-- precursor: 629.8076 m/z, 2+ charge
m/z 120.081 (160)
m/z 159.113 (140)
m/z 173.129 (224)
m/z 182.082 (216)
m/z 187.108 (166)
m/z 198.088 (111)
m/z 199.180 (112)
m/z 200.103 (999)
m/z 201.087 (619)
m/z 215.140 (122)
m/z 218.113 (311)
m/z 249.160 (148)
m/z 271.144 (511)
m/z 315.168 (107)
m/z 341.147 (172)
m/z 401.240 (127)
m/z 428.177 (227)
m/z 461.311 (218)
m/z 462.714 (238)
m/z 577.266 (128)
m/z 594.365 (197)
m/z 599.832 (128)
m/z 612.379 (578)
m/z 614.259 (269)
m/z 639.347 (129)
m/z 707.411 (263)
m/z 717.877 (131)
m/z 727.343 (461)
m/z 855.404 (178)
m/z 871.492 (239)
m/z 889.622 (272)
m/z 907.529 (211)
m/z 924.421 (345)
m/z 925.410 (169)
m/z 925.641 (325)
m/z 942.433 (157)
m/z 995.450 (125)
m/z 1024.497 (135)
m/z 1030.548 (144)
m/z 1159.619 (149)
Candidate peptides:
1. SPNEWLQSVQA [secure]
Formula: C55H83N15O19
Intensity explained: 47%
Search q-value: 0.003
From protein: Peripheral myelin protein 22 (PMP22, Q01453)
Location: 57-67
Taxon: Homo sapiens
Neutral mass: 1257.601 Da
Order taken from the database: S1-E4, Q10-A11
Fragment assignments:
y2-H2O+: 200.103
y2-NH3+: 201.087
y2+: 218.113
a3+: 271.144
QSV internal: 315.168
PNE internal: 341.147
b4+: 428.177
b5+: 614.259
b6+: 727.343
b7+: 855.404
b8-H2O+: 924.421
b8-NH3+: 925.410
b8+: 942.433

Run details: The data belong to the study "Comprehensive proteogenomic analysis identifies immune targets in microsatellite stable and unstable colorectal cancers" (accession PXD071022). The sample comes from Homo sapiens. Conditions of this sample: material: primary tumor tissue (large intestine); clinical group: mucinous adenocarcinoma; extract: HLA class I peptides (W6/32 immunoprecipitation). The peptides were analyzed without enzymatic digestion. MS/MS acquired on Orbitrap Ascend.